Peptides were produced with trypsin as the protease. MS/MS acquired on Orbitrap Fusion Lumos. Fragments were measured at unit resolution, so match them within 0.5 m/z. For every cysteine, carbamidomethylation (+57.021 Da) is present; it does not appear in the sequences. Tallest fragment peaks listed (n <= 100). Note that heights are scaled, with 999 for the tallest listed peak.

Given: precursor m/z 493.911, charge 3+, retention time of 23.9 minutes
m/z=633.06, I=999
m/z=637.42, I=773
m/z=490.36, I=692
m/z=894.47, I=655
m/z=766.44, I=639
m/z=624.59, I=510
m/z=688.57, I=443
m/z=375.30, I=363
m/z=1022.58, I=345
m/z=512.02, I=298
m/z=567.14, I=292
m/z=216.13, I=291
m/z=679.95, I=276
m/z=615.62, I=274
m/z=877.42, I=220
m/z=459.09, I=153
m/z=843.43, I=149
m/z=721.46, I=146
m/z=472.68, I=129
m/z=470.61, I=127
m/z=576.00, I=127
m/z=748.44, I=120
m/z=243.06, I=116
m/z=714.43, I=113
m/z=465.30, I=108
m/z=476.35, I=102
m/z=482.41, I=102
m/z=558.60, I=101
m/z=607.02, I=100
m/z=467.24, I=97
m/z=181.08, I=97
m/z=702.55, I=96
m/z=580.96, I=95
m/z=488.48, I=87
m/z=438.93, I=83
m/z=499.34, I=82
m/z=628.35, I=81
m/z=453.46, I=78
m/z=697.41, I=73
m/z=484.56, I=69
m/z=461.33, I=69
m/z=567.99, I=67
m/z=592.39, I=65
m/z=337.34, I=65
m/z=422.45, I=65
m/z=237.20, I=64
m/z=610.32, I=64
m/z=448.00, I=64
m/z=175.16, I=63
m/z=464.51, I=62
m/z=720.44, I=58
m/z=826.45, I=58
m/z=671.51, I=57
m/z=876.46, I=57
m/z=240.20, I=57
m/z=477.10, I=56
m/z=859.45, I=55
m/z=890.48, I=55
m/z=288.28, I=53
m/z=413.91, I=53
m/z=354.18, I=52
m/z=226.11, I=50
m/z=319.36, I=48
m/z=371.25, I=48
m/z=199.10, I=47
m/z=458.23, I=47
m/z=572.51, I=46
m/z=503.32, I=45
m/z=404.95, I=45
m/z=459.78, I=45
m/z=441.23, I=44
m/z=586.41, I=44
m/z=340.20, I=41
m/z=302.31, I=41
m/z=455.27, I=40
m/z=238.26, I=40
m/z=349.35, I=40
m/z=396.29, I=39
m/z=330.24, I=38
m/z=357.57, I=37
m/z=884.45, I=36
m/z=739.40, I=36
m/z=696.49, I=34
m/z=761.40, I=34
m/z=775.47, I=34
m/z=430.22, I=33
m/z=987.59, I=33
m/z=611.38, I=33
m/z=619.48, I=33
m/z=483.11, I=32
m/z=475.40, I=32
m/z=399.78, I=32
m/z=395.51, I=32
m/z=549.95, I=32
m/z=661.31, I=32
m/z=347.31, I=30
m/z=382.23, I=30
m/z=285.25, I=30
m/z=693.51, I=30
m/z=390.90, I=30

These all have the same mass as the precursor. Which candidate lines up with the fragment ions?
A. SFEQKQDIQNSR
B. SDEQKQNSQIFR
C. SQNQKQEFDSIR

C (SQNQKQEFDSIR).

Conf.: firm
Identified fragments: [(633.06, "y10++"), (637.42, "y5"), (490.36, "y4"), (894.47, "y7"), (766.44, "y6"), (375.30, "y3"), (1022.58, "y8"), (512.02, "y8++"), (216.13, "b2"), (877.42, "y7-NH3"), (843.43, "b7"), (576.00, "y9++"), (748.44, "y6-H2O"), (714.43, "b6"), (465.30, "y11+++"), (438.93, "y7-H2O++"), (175.16, "y1"), (288.28, "y2"), (199.10, "b2-NH3"), (458.23, "b4"), (441.23, "b4-NH3"), (586.41, "b5"), (330.24, "b3")]